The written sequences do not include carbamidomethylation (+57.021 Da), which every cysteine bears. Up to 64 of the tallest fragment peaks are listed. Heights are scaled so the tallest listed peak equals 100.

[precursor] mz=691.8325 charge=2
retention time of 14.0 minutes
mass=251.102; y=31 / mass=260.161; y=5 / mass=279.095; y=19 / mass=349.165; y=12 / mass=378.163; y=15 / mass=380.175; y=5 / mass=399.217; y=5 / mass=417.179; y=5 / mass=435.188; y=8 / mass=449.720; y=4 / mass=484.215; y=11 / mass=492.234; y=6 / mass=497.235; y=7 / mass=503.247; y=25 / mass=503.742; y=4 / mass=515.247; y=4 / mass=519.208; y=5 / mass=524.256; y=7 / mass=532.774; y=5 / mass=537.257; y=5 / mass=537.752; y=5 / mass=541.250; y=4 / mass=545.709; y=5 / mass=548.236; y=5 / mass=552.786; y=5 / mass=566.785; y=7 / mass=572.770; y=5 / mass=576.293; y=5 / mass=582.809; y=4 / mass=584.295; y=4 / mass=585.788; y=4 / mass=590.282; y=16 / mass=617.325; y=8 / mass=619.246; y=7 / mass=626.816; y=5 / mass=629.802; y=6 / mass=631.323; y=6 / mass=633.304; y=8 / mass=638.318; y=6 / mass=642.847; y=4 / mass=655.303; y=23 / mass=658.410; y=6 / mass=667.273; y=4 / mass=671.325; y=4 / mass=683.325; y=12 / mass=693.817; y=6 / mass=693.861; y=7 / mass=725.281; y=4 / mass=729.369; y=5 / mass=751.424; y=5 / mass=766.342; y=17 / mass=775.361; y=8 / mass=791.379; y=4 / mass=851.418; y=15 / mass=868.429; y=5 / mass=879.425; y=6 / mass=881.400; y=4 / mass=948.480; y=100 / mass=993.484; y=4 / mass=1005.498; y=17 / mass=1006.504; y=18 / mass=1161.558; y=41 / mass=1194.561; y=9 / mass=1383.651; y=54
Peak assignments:
a2	251.10
b2	279.10
b3	378.16
b4-18	417.18
b4	435.19
y4	492.23
y9(2+)	503.25
y10(2+)	552.79
y5	655.30
prec-17(2+)	683.33
y7	851.42
y8	948.48
y9	1005.50
y9 M+1	1006.50
Peptide: DYVGPPVYTTDR
Confidence in the match: almost certain
Lower-ranked matches: none in contention
Explained intensity: 43% | Protein: Lon protease homolog, mitochondrial (PIM1, P36775) | Position in protein: 908-919 | Protein's organism: Saccharomyces cerevisiae | Neutral mass: 1381.650 Da

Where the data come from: The sample material stems from Saccharomyces cerevisiae. Sample details: strain: BY4741; material: isolated vacuoles; genotype: wild type; time: stationary phase. Protein cleavage by trypsin.